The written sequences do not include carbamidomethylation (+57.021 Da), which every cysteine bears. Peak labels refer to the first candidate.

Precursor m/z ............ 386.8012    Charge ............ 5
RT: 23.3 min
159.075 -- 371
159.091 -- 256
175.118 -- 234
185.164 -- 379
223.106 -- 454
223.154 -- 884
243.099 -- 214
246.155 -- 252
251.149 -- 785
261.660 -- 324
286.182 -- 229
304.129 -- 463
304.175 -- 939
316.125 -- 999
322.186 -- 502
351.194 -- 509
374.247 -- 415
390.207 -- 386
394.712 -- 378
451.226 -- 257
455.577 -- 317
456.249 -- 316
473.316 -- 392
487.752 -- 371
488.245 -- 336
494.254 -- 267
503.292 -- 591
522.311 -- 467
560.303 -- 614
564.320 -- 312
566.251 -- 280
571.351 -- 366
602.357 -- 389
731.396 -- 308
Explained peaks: y3+ +ARK = 374.25, y4+ +V = 473.32, y5+ +E = 602.36, y6+ +E = 731.40, y11+++ = 455.58, b2+ +HI = 251.15, b3+ +A = 322.19, b4+ +E = 451.23, b5+ +D = 566.25, y2-NH3+ = 286.18, b3-H2O+ = 304.18, a2+ = 223.15
Leading candidate: HIAEDADRKYEEVARK
Confidence in the match: high, 99%
Could also be: -
Modified residues: none | Chemical formula: C82H132N26O28 | Precursor error: -0.4 ppm | Share of listed intensity explained: 39% | From protein: Tropomyosin alpha-1 chain (Tpm1, P58771) | Organism: Mus musculus | Residues the ladder does not order: H1-I2, A6-Y10, A14-K16

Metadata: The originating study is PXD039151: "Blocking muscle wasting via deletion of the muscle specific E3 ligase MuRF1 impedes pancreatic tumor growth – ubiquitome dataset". The biological source of the sample is Mus musculus. Peptides were generated by digestion with trypsin. Spectra were recorded on Orbitrap Fusion Lumos using HCD fragmentation.